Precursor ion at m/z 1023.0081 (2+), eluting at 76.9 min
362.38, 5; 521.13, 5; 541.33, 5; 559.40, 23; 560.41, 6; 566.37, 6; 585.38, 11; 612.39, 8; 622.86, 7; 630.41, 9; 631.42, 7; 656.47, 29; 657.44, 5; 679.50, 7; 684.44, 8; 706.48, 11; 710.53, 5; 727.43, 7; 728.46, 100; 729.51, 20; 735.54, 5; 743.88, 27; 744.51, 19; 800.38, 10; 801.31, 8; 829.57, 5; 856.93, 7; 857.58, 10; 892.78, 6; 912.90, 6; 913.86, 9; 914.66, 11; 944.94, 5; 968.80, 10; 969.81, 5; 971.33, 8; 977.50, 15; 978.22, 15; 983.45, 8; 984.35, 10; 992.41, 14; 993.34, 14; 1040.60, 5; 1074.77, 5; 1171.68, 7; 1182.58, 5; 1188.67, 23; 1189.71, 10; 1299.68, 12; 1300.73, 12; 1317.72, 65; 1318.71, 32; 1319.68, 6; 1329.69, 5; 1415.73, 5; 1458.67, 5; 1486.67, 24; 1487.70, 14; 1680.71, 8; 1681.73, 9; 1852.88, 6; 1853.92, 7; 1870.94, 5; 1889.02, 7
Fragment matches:
ion	m/z
y(5)	559.40
y(8)	914.66
y(9)	1074.77
y(10)	1188.67
y(11)	1317.72
b(1)	362.38
b(5)	728.46
b(6)	857.58
b(7)	971.33
b(11)	1486.67
b(15)	1870.94
y(5)-H2O	541.33
y(10)-NH3	1171.68
y(11)-H2O	1299.68
b(15)-H2O	1852.88
a(6)	829.57
a(10)	1329.69
a(11)	1458.67
y(5) iso1	560.41
b(5) iso1	729.51
y(10) iso1	1189.71
y(11) iso1	1318.71
b(11) iso1	1487.70
Candidate sequences:
1. [+304.2054]-GAGTDENC[+57.0215]LIEILASR and a sodium ion in place of a proton (+21.982 Da), position not fixed by the fragments	probable
Neutral mass: 2044.002 Da

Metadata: The specimen is from Rattus rattus. Sample conditions: material: INS-1E insulinoma cells; strain: INS-1E. Proteins were cut into peptides with trypsin. Data were collected with CID fragmentation on LTQ Orbitrap Velos. The fragment scans are low resolution (about ±0.5 m/z).